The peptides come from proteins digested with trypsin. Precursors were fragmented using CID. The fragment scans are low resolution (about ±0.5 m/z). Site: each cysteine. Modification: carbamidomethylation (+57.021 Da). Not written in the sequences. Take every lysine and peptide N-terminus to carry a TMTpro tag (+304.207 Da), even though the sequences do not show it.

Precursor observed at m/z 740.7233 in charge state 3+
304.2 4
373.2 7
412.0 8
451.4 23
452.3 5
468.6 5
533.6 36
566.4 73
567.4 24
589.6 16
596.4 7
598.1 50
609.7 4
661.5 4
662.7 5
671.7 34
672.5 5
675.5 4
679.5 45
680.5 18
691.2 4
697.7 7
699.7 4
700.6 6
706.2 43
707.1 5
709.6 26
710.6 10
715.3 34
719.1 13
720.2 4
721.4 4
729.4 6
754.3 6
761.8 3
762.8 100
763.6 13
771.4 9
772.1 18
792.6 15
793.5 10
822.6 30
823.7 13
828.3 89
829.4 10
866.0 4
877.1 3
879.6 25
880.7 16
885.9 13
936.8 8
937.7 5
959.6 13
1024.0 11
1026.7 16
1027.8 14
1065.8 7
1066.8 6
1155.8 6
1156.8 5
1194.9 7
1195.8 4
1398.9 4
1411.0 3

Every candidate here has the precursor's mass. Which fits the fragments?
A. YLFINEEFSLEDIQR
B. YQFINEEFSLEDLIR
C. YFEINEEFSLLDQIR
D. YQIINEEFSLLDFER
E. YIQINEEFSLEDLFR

Candidate D, YQIINEEFSLLDFER.

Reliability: 99%
Peak assignments: 304.2 = y2 | 451.4 = y3 | 452.3 = y3 isotope | 468.6 = b1 | 533.6 = b6++ | 566.4 = y4 | 567.4 = y4 isotope | 596.4 = b2 | 598.1 = b7++ | 661.5 = y5-H2O | 662.7 = b8-H2O++ | 671.7 = b8++ | 679.5 = y5 | 680.5 = y5 isotope | 691.2 = y11-H2O++ | 706.2 = b9-H2O++ | 709.6 = b3 | 710.6 = b3 isotope | 715.3 = b9++ | 762.8 = b10-H2O++ | 771.4 = b10++ | 792.6 = y6 | 793.5 = y6 isotope | 822.6 = b4 | 823.7 = b4 isotope | 828.3 = b11++ | 879.6 = y7 | 880.7 = y7 isotope | 885.9 = b12++ | 936.8 = b5 | 937.7 = b5 isotope | 1026.7 = y8 | 1065.8 = b6 | 1066.8 = b6 isotope | 1155.8 = y9 | 1156.8 = y9 isotope | 1194.9 = b7 | 1195.8 = b7 isotope | 1398.9 = y11